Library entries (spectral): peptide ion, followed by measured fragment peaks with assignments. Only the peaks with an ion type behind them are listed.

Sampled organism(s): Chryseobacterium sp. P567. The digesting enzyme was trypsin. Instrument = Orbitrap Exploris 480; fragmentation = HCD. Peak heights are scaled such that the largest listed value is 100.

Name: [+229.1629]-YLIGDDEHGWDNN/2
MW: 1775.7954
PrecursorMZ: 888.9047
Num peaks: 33
110.071 100 imm H
133.061 3 y1
159.092 7 imm W
195.088 10 int HG
216.113 7 int GW-CO
230.077 9 y2-NH3
230.170 33 intact tag
244.108 11 int GW
247.104 7 y2
249.099 5 int EH-H2O
267.109 9 int EH
324.130 5 int EHG
345.104 4 y3-NH3
359.137 5 int GWD
365.240 11 a1
393.234 28 b1
478.324 6 a2
496.194 5 int HGWD
506.318 31 b2
586.794 18 b8²⁺
615.305 26 b9²⁺
619.402 19 b3
676.424 5 b4
742.289 5 y6
765.856 6 b11²⁺
791.452 16 b5
880.397 4 parent-NH3²⁺
906.477 43 b6
1007.525 11 a7
1008.526 12 a7+i
1035.520 51 b7
1144.588 4 a8
1172.581 6 b8
Estimated confidence: confident

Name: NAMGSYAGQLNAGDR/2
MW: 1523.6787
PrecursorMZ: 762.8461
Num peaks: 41
136.076 18 imm Y
158.092 77 a2
169.061 3 b2-NH3
175.090 4 int AM-CO
175.119 44 y1
186.087 70 b2
189.069 6 int MG
203.084 4 int AM
223.107 5 int SY-CO
235.108 3 int YA
251.103 3 int SY
257.124 4 int AGQ
258.091 15 int MGS-H2O
276.101 9 int MGS
290.114 7 int GSY-H2O
299.117 6 b3-H2O
300.101 12 b3-NH3
308.124 4 int GSY
317.128 31 b3
330.141 6 y3-NH3
347.167 12 y3
357.123 5 b4-NH3
374.149 4 b4
379.161 4 int GSYA
418.204 12 y4
443.171 4 b5-H2O
515.223 7 y5-NH3
532.247 23 y5
645.331 24 y6
756.363 4 y7-NH3
773.389 13 y7
813.386 7 y8-NH3
830.410 91 y8
884.421 5 y9-NH3
901.447 87 y9
1064.511 45 y10
1151.543 32 y11
1190.554 9 y12-H2O
1191.543 8 y12-NH3
1208.564 100 y12
1339.606 29 y13
Estimated confidence: confident

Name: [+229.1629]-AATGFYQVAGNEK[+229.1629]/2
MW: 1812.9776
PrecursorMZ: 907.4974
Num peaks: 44
136.076 5 imm Y
230.170 100 intact tag
273.212 23 a1
292.129 4 int YQ
301.207 47 b1
344.249 12 a2
372.244 44 b2
376.275 47 y1
445.297 7 a3
473.291 33 b3
487.307 4 y2-H2O
505.318 19 y2
530.313 29 b4
602.335 3 y3-NH3
619.361 15 y3
649.386 24 a5
676.381 55 y4
677.381 55 b5
747.418 76 y5
812.449 11 a6
840.443 36 b6
846.487 35 y6
898.489 22 parent-H2O²⁺
898.982 39 parent-NH3²⁺
940.506 13 a7
956.531 3 y7-H2O
957.518 10 y7-NH3
968.502 62 b7
974.545 26 y7
1039.577 6 a8
1067.571 40 b8
1120.588 3 b9-H2O
1137.608 31 y8
1138.609 32 b9
1195.631 8 b10
1284.681 11 y9
1309.673 10 b11
1341.697 23 y10
1410.719 2 a12
1425.717 3 y11-NH3
1438.715 12 b12
1442.746 19 y11
1496.752 3 y12-NH3
1513.784 20 y12
Estimated confidence: confident

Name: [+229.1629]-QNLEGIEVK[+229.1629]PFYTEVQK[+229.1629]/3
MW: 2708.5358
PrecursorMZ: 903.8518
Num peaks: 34
120.080 20 imm F
136.076 15 imm Y
230.170 100 intact tag
330.234 8 a1
358.229 19 b1
376.276 48 y1
472.272 12 b2
504.334 21 y2
585.354 10 b3
603.403 32 y3
714.397 23 b4
732.448 10 y4
735.439 63 b9²⁺
771.419 9 b5
799.469 11 y9²⁺
799.970 12 y9²⁺+i
833.491 21 y5
849.003 12 y10²⁺
857.507 14 b11²⁺
884.503 11 b6
898.179 23 parent-NH3³⁺
913.527 6 y11²⁺
914.029 10 y11²⁺+i
939.031 7 b12²⁺
996.557 12 y6
998.572 11 y13²⁺
1013.544 15 b7
1054.075 13 b14²⁺
1063.099 7 y14²⁺
1063.601 12 y14²⁺+i
1112.623 14 b8
1168.146 11 y16-NH3²⁺
1176.659 8 y16²⁺
1240.679 56 y8
Estimated confidence: confident

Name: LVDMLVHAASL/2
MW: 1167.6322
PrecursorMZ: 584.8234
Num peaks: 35
110.071 35 imm H
132.102 9 y1
181.108 5 int HA-CO
185.165 100 a2
201.123 2 y2-H2O
209.103 23 int HA
209.139 3 int VH-CO
213.160 18 b2
215.102 2 int VD
219.079 6 int DM-CO
219.134 11 y2
237.134 9 int VH
245.131 2 int ML
247.074 13 int DM
280.140 9 int HAA
308.171 8 int VHA
328.186 16 b3
346.142 3 int VDM
350.219 6 int LVH
360.159 18 int DML
367.172 4 int HAAS
379.209 4 int VHAA
421.255 4 int LVHA
431.230 2 a4
459.227 10 b4
480.256 5 y5-H2O
498.267 24 y5
572.311 2 b5
579.324 2 y6-H2O
597.335 5 y6
808.442 2 b7
841.459 3 y8
879.471 2 b8
938.477 2 y9-H2O
956.485 7 y9
Estimated confidence: confident